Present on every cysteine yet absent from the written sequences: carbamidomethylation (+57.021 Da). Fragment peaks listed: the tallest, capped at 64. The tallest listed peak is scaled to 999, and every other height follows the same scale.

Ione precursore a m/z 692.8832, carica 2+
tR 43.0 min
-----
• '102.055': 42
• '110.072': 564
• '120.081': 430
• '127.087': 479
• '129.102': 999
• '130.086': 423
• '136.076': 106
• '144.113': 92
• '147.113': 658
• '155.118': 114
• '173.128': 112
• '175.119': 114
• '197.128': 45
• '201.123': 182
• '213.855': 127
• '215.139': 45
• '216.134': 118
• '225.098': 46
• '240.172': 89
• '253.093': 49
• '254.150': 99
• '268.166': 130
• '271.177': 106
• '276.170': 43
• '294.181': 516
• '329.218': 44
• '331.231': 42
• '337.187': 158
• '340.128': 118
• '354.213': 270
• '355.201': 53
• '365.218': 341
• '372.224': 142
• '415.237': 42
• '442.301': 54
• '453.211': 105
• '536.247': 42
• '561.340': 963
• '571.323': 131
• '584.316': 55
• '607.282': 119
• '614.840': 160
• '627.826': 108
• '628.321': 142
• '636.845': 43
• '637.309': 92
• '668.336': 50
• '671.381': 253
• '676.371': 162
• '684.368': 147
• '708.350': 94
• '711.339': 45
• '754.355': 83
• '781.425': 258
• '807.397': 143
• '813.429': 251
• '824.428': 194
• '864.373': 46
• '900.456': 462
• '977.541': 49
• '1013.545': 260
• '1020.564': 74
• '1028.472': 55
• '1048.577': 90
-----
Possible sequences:
#1 (+43.01)-ISKLSHDPVAFK - 65%
#2 ISK(+43.01)LSHDPVAFK - 20%
The fragments leave the site open.
Observed mass: 1383.752 Da
Ions assigned (first sequence): [(110.072, "imm(H)"), (120.081, "imm(F)"), (129.102, "a1"), (130.086, "y1-NH3"), (147.113, "y1"), (173.128, "int. LS-CO"), (197.128, "int. PV"), (201.123, "int. LS"), (216.134, "a2"), (225.098, "int. SH"), (253.093, "int. HD"), (268.166, "int. PVA"), (276.170, "y2-H2O"), (294.181, "y2"), (329.218, "int. SKL"), (340.128, "int. SHD"), (354.213, "b3-H2O"), (355.201, "b6++"), (365.218, "y3"), (372.224, "b3"), (415.237, "int. PVAF"), (453.211, "int. LSHD"), (561.340, "y5"), (571.323, "y10++"), (614.840, "y11++"), (676.371, "y6"), (684.368, "precursor-NH3++"), (807.397, "b7-NH3"), (813.429, "y7"), (824.428, "b7"), (900.456, "y8"), (1013.545, "y9")]

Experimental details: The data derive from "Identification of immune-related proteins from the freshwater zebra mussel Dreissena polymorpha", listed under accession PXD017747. Source organism: Dreissena polymorpha. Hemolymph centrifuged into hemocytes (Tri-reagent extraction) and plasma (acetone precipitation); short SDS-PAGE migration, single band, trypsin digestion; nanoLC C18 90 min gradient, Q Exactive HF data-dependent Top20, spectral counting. enzyme=trypsin. For these measurements the instrument was Q Exactive HF.